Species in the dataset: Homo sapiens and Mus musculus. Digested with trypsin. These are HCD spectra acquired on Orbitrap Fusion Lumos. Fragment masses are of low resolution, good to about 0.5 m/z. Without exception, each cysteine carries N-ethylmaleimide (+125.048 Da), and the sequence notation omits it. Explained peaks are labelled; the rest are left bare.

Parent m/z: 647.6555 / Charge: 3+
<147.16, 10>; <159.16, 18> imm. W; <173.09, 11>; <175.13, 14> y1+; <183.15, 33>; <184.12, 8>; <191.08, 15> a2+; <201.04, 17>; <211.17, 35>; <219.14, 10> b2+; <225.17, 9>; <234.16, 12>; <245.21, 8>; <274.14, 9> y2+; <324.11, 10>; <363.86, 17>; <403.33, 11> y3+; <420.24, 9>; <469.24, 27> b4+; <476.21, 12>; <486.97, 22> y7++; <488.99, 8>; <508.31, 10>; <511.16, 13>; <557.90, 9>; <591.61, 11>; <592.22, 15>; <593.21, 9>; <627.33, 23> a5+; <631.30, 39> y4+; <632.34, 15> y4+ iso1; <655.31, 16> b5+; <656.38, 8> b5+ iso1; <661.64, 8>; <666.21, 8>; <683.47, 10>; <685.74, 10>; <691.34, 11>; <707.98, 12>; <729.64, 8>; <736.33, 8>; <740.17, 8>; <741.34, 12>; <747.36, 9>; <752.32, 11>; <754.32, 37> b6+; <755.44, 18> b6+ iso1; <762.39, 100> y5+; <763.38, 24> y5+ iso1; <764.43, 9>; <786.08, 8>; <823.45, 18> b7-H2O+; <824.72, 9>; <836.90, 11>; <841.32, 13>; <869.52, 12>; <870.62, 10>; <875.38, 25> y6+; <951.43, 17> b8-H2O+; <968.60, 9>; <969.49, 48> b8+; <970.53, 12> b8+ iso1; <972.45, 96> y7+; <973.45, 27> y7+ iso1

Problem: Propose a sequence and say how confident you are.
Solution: AFIHWVSQPLMCEVR
Probability: 99%

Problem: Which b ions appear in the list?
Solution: b2, b4, b5, b6 and b8.

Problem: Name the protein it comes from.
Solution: Glutamine--tRNA ligase (QARS1, P47897, Homo sapiens), residues 676 to 690.

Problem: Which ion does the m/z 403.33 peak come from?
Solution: Ion: y3+. m/z: 403.33. Corresponds to the last 3 residues (EVR), charge 1+.